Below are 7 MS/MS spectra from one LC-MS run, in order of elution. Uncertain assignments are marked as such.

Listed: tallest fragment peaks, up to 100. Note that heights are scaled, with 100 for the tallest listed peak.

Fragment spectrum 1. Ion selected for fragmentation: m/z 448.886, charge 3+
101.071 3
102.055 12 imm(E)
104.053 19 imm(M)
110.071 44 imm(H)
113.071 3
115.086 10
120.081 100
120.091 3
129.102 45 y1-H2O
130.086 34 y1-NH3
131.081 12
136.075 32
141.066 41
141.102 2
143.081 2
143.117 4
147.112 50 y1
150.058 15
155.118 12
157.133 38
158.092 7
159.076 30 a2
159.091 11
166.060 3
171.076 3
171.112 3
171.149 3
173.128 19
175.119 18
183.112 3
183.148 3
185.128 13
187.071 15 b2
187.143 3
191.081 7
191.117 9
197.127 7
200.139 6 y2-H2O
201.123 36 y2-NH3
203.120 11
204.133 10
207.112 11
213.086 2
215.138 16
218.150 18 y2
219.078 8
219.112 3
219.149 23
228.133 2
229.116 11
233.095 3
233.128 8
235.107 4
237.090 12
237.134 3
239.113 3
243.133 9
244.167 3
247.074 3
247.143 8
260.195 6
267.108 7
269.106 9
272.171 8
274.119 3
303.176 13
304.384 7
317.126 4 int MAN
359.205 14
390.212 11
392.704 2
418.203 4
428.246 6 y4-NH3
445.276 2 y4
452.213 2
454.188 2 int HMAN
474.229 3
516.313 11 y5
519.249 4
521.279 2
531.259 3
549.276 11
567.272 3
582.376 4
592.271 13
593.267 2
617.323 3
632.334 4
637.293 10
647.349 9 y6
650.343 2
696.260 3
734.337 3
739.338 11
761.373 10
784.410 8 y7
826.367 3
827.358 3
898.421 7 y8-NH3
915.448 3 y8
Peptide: ADIEMHMANIAK at M+1, 0.99
Calculated mass: 1342.6373 Da | Matched intensity: 33% | Order not fixed by the main ion series: A1-D2, I3-E4, N9-I10

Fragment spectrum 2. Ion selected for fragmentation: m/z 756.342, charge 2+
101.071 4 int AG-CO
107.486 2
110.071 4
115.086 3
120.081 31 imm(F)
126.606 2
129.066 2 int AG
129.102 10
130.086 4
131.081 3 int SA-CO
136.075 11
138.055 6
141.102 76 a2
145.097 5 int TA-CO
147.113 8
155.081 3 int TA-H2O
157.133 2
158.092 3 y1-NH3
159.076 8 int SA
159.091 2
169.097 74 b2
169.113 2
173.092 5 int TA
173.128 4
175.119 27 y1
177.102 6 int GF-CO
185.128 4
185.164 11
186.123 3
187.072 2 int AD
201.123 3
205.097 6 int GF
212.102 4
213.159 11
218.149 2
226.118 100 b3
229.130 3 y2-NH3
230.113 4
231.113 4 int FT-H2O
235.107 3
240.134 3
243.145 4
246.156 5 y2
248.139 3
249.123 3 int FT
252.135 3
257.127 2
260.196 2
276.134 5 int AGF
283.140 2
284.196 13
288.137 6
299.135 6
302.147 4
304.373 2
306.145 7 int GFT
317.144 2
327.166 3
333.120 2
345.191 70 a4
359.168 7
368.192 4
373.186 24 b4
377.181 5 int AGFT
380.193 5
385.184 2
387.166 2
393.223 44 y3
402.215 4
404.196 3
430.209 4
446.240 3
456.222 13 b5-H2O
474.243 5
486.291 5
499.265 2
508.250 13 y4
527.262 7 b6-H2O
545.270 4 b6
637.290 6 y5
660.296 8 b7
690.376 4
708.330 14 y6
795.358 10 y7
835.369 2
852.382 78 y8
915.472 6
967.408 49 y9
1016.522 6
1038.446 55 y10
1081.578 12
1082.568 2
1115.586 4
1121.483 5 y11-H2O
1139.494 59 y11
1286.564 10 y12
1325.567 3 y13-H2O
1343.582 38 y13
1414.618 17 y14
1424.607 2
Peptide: PAGFTADGSAEDFAR, 0.99
Calculated mass: 1510.6688 Da | Matched intensity: 79% | Order not fixed by the main ion series: none

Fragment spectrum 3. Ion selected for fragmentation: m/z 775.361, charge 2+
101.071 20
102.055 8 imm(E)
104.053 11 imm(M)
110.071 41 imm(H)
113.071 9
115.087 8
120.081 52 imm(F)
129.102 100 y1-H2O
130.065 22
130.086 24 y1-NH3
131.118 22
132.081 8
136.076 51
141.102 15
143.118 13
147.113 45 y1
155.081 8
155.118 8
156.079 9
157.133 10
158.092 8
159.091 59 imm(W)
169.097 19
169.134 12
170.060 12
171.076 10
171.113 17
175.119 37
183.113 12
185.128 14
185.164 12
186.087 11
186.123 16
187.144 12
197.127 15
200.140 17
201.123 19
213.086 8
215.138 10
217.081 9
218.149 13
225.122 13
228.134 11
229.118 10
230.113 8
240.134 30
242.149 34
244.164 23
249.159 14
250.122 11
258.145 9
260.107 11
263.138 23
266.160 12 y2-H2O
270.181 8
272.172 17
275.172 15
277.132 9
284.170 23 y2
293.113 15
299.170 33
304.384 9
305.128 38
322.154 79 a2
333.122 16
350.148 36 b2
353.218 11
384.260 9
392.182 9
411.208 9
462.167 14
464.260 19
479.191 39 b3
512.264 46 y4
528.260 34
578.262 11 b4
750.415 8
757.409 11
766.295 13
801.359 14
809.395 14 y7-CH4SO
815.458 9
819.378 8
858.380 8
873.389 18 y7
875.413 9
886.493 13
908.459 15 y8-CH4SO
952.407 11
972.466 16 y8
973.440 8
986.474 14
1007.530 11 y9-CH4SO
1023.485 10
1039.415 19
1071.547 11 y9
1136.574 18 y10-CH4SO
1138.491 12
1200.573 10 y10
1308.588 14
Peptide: W(+15.99)FEVVM(+15.99)VDPMHK, 0.65; or none of these, 0.35

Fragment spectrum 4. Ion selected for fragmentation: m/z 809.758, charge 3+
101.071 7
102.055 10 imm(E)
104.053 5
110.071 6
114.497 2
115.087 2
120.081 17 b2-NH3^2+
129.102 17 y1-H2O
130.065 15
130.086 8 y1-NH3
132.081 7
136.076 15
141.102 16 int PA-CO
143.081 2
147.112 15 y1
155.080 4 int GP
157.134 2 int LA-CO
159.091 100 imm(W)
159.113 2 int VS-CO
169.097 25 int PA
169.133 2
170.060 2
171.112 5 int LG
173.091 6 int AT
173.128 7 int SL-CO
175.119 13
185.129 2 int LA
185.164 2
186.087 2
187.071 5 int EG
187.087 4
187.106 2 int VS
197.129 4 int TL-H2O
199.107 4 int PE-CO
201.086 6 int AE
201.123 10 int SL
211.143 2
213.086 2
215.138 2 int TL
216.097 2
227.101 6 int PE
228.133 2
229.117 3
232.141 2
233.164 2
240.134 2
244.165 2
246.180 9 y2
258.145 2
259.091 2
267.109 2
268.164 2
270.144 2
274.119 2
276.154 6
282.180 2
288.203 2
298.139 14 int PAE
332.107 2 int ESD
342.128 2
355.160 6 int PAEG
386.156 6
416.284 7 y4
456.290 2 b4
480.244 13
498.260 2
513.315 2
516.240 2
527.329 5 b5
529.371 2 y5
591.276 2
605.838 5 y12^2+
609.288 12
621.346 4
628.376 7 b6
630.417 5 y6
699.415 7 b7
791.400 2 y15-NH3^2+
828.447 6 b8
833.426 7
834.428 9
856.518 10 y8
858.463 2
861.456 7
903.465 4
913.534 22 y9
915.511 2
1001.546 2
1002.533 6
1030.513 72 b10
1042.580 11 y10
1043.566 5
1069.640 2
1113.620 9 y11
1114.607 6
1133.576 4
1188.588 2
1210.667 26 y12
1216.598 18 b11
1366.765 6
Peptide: RVSLATAESDWPAEGPETLGLVK at M+1, 0.99
Calculated mass: 2425.2489 Da | Matched intensity: 69% | Order not fixed by the main ion series: R1-L4, S9-D10, P16-E17, G20-L21

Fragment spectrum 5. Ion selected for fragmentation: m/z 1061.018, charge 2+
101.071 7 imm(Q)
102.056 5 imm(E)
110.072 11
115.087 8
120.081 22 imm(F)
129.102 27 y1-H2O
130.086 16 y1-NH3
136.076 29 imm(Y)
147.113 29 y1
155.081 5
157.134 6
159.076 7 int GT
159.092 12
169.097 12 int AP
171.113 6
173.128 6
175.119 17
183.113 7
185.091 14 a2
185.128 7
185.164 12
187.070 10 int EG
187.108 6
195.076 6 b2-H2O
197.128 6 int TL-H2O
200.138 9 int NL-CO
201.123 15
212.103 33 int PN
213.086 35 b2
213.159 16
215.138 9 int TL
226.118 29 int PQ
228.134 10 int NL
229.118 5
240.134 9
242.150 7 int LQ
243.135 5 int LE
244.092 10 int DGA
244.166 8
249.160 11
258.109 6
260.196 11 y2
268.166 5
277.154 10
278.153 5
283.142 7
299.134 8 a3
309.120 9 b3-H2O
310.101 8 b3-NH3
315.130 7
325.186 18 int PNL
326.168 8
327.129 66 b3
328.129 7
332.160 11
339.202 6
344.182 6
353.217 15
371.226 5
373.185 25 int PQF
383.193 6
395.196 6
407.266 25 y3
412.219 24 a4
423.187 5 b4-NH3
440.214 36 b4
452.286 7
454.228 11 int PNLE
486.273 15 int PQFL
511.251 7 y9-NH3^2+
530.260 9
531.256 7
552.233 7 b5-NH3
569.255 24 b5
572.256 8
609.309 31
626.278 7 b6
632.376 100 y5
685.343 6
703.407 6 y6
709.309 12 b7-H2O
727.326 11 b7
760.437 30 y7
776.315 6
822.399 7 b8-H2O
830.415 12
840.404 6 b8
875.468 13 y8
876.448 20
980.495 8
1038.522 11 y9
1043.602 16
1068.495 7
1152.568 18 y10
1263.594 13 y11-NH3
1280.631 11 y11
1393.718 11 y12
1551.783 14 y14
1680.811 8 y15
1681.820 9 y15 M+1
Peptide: DPNLEGTLQNYDGAPQFLK at M+1, 0.99
Calculated mass: 2119.0222 Da | Matched intensity: 69% | Order not fixed by the main ion series: D1-P2, P15-Q16

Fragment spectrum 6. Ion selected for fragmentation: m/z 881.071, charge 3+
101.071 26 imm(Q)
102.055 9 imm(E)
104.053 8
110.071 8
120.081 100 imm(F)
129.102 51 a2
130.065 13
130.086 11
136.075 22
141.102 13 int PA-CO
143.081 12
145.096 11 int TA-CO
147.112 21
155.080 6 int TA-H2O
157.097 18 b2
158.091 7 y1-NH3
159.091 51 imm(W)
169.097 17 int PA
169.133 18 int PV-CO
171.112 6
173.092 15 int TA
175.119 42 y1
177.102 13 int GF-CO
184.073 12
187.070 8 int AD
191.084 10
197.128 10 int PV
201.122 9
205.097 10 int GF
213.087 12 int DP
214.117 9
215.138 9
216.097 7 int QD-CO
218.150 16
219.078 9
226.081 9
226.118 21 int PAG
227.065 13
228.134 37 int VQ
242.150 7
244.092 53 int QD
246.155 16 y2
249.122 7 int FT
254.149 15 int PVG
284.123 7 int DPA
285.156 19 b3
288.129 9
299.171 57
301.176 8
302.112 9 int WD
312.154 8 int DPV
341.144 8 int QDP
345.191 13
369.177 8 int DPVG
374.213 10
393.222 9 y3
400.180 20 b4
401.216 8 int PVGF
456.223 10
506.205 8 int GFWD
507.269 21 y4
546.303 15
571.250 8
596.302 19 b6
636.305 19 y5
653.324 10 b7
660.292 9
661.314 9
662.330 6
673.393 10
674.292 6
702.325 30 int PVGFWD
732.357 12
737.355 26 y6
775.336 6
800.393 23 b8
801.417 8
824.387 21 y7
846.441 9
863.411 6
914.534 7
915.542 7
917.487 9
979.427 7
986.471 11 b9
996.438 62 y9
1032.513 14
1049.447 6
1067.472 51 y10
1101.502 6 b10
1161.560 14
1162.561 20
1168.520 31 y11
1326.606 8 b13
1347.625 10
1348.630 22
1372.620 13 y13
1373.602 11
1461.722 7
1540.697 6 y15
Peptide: GVQDPVGFWDPAGFTADGSTENFAR, 0.99
Calculated mass: 2640.1881 Da | Matched intensity: 66% | Order not fixed by the main ion series: G1-V2, P5-V6, P11-A12, D17-G18

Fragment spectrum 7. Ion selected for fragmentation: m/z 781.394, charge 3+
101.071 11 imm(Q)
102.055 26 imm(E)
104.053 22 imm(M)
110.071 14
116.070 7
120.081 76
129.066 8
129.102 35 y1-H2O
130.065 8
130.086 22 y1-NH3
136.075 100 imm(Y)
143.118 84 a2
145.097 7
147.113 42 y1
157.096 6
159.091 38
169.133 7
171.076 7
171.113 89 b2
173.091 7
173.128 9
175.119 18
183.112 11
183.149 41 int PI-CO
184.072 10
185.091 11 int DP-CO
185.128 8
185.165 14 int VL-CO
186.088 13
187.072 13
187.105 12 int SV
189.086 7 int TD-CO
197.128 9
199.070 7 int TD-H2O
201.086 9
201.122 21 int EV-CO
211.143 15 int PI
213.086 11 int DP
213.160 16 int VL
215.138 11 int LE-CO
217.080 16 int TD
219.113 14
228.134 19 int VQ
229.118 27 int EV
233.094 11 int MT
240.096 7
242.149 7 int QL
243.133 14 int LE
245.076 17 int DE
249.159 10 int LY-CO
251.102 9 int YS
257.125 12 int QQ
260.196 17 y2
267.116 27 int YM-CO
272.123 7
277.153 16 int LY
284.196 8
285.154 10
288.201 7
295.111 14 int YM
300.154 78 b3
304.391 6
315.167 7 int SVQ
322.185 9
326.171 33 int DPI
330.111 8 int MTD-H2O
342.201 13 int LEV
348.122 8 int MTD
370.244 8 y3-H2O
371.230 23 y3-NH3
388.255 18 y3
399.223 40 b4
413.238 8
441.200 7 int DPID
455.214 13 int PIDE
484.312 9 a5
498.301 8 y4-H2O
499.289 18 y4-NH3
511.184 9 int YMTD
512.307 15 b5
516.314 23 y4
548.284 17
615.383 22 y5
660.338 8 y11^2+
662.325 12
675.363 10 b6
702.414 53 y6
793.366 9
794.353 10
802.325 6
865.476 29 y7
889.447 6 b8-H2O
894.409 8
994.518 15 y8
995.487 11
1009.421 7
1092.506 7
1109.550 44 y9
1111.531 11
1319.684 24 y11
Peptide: GLEVLYMTDPIDEYSVQQLK at M+1, 0.99
Calculated mass: 2340.1559 Da | Matched intensity: 75% | Order not fixed by the main ion series: G1-L2, M7-D9, P10-I11

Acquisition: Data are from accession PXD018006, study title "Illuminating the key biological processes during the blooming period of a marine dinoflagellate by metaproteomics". Source species: Prorocentrum donghaiense. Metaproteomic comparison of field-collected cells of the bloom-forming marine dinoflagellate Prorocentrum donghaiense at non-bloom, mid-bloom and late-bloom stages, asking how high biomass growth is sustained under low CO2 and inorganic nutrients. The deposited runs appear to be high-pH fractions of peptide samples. Trypsin digestion, Strata-X C18 desalting, high-pH reversed-phase fractionation into 10 fractions, each analysed twice by nano-LC-MS/MS on a Q Exactive HF, data-dependent top-30 acquisition, label-free. The sample: material: cells (field phytoplankton); setting: coastal sea, dinoflagellate bloom area; extract: tryptic peptides, high-pH reversed-phase fraction. The protease used was trypsin. Tandem mass spectra were obtained on Q Exactive HF by means of HCD fragmentation.